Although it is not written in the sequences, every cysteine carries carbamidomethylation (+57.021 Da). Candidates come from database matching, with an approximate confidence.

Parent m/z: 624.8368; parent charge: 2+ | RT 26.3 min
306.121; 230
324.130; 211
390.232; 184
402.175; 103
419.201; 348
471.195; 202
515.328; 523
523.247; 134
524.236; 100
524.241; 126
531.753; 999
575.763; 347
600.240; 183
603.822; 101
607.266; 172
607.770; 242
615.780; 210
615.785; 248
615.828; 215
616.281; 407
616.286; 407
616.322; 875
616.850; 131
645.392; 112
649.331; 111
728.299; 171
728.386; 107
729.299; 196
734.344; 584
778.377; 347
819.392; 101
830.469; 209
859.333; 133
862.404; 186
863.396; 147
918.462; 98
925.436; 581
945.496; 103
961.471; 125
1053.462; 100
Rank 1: RFDISDQVIR
Match probability: 0.70
Other possibilities: RFDISDQVLR 0.30
Precursor neutral mass: 1247.659 Da
Assignments for the leading candidate: b3-NH3 (402.175), b3 (419.201), y4 (515.328), precursor-H2O^2 (615.828), precursor-NH3^2 (616.322), b6 (734.344), y7 (830.469), b7 (862.404), y8 (945.496), b8 (961.471)

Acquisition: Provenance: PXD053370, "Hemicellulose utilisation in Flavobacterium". Sampled organism(s): Flavobacterium sp. F52. Experimental condition: strain: DSM2064 (UW101); material: whole cells; medium: minimal A medium with xyloglucan. Protease used: trypsin. The mass spectrometer used for acquisition was Orbitrap Fusion.